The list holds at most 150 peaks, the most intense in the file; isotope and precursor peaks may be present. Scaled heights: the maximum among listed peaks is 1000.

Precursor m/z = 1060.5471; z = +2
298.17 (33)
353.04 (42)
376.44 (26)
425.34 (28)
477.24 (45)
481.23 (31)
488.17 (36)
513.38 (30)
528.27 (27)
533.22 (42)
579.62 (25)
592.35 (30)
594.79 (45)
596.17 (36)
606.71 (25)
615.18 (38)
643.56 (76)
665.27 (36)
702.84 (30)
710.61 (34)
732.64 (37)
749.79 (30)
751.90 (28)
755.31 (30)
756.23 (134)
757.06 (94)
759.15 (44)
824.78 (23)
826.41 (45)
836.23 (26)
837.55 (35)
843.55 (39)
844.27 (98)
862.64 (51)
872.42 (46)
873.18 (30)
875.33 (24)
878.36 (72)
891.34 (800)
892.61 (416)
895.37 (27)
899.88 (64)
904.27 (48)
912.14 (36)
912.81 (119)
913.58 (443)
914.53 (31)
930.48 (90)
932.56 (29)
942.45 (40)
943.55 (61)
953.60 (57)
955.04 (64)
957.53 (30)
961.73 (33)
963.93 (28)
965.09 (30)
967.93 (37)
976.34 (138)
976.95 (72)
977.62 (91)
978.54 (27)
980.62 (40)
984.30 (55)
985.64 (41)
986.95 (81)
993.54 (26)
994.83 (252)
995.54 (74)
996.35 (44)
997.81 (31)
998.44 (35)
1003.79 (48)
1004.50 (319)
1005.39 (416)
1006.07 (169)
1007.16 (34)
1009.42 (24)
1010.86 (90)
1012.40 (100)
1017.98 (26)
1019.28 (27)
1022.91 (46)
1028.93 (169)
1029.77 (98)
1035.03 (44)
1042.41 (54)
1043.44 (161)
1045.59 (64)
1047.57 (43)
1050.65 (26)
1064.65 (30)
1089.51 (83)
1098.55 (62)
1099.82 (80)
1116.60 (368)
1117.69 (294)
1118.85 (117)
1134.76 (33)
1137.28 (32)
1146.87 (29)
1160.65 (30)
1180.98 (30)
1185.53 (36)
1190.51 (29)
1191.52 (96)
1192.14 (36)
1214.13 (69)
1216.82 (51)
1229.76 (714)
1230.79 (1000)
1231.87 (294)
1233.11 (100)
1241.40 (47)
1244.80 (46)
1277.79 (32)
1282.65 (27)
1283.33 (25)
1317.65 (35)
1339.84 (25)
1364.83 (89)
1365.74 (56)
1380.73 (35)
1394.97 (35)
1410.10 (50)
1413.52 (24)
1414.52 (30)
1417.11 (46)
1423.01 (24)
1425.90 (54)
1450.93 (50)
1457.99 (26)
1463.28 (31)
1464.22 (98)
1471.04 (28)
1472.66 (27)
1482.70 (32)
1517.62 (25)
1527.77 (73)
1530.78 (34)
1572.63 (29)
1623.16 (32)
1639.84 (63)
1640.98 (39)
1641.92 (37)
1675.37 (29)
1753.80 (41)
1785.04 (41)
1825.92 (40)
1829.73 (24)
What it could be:
1. [TMT6plex]-QVADISSWLPEALNAYN, confident, 99%
Modifications: a TMT 6/10/11-plex tag on the N-terminus
Molecular formula: C93[13C]4H147N22[15N]O30
Mass error: +0.4 ppm
Share of listed intensity explained: 31%
Backbone bonds with an ion: 9 of 16
Observed mass: 2119.080 Da
Labelled peaks: {"481.23": "y4", "665.27": "y6", "891.34": "y8", "1004.50": "y9", "1190.51": "y10", "1364.83": "y12", "528.27": "b3", "756.23": "b5", "843.55": "b6", "930.48": "b7", "1116.60": "b8", "1229.76": "b9", "1639.84": "b13", "1753.80": "b14", "826.41": "b6-NH3", "913.58": "b7-NH3", "1098.55": "b8-H2O", "914.53": "b7-NH3 M+1", "1117.69": "b8 M+1", "1365.74": "y12 M+1", "1640.98": "b13 M+1"}

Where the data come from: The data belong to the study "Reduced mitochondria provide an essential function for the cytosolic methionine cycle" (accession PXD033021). This one is from Paratrimastix pyriformis. Enzymatic digestion was performed using trypsin. MS instrument: Orbitrap Fusion | fragmentation: CID. Fragments were measured at unit resolution, so match them within 0.5 m/z.